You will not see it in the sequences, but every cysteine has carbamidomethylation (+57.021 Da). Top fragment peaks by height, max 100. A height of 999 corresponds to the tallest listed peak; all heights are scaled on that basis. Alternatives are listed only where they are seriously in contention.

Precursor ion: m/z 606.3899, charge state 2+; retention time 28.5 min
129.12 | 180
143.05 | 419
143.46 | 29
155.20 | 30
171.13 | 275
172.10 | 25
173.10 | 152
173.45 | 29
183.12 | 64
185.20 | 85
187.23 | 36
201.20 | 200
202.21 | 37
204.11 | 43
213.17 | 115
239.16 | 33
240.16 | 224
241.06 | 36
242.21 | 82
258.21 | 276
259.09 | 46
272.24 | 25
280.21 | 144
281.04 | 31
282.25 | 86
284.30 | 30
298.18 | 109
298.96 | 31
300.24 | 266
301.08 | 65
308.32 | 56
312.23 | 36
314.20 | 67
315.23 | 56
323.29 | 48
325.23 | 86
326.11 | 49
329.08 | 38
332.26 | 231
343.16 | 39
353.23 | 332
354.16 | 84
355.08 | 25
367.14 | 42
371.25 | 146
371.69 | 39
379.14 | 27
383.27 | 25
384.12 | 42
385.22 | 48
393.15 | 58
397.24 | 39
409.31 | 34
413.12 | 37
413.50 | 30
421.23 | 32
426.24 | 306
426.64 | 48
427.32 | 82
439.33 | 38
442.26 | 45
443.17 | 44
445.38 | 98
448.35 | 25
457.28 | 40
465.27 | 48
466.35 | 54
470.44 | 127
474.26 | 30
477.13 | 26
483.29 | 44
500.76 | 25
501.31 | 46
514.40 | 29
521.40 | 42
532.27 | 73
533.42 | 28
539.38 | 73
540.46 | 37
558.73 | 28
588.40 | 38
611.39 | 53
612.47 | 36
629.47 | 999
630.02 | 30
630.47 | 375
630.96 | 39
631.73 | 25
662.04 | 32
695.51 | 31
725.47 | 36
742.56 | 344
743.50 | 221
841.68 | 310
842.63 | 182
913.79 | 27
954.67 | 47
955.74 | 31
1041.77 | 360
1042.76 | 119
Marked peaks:
204.11 → y2 +GK
332.26 → y3 +K
445.38 → y4 +L
629.47 → y6 +PS
742.56 → y7 +L
841.68 → y8 +V
954.67 → y9 +L
1041.77 → y10 +S
171.13 → b2 +AV
258.21 → b3 +S
371.25 → b4 +L
470.44 → b5 +V
129.12 → y1-H2O
514.40 → y5-H2O
240.16 → b3-H2O
353.23 → b4-H2O
143.05 → a2
354.16 → b4-H2O 13C
842.63 → y8 13C
955.74 → y9 13C
1042.76 → y10 13C
Potential peptides:
1. AVSLVLPSLKGK (confidence 0.99)
Error: +0.3 ppm; Residues the ladder does not order: A1-V2, P7-S8, G11-K12

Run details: Taxon: Chlamydomonas reinhardtii. The digestion used trypsin. MS/MS acquired on Orbitrap Fusion Lumos. Fragment tolerance: 0.5 m/z.